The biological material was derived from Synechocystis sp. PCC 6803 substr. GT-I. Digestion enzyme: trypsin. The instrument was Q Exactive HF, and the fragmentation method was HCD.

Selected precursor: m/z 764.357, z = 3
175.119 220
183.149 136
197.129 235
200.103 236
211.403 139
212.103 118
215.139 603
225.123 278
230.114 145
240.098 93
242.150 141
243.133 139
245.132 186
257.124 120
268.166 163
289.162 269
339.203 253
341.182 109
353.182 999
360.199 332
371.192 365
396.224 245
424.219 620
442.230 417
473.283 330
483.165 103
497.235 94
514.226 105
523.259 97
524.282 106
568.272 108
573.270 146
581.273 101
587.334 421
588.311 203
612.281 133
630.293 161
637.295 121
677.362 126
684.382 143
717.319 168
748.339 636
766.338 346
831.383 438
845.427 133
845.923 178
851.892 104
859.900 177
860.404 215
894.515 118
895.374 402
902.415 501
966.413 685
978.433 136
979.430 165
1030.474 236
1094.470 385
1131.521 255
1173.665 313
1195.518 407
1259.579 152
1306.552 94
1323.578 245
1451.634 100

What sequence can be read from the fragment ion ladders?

In neutral form, the 3+ precursor at m/z 764.357 has a mass of 2290.049 Da.

From the C-terminus, the y series, with water plus one proton (19.018) as its origin:
y1 175.119: +156.101 = R
y2 289.162: +114.043 = N
y3 360.199: +71.037 = A
y4 473.283: +113.084 = L/I
y5 588.311: +115.028 = D
y6 748.339: +160.028 = C(+57.02)
y7 895.374: +147.035 = M(+15.99)
y8 966.413: +71.039 = A
y9 1094.470: +128.057 = Q
y10 1195.518: +101.048 = T
y11 1323.578: +128.060 = Q
y12 1451.634: +128.056 = Q
Taking the last y ion from MH+ leaves 839.42 = unidentified residues

Stepping through the b ions from the N-terminus, beginning from a proton (1.007):
b2 243.133: +242.126 = a mass that would fit E + L/I, or K + N
b3 371.192: +128.059 = Q
b4 442.230: +71.038 = A
b5 573.270: +131.040 = M
b6 630.293: +57.023 = G

From b 630.293, y 1451.634 and the neutral mass: 210.14 = a mass that would fit L/I + P

Reading, N- to C-terminus: [gap 242.126]QAMG[gap 210.14]QQTQAM[Oxidation]C[Carbamidomethyl]DLANR (unresolved stretches are given as masses). Mass does not tell L from I, so L stands for either.

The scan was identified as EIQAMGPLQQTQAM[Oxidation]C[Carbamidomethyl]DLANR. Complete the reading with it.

242.126 = EI (calculated 242.127)
210.14 = PL (calculated 210.137)
The whole peptide comes to 2290.050 Da, against 2290.049 measured.

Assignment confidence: 99%
Ion assignments: {"175.119": "y1", "200.103": "internal QA", "212.103": "internal QT-H2O", "215.139": "a2", "225.123": "b2-H2O", "230.114": "internal QT", "242.150": "internal IQ", "243.133": "b2", "257.124": "internal QQ", "268.166": "internal GPL", "289.162": "y2", "339.203": "internal PLQ", "353.182": "b3-H2O", "360.199": "y3", "371.192": "b3", "396.224": "internal GPLQ", "424.219": "b4-H2O", "442.230": "b4", "473.283": "y4", "573.270": "b5", "588.311": "y5", "612.281": "b6-H2O", "630.293": "b6", "717.319": "y12-H2O++", "748.339": "y6", "831.383": "y14++", "859.900": "y15++", "860.404": "y15++ 13C", "895.374": "y7", "902.415": "y8-CH4SO", "966.413": "y8", "1030.474": "y9-CH4SO", "1094.470": "y9", "1131.521": "y10-CH4SO", "1195.518": "y10", "1259.579": "y11-CH4SO", "1306.552": "y11-NH3", "1323.578": "y11", "1451.634": "y12"}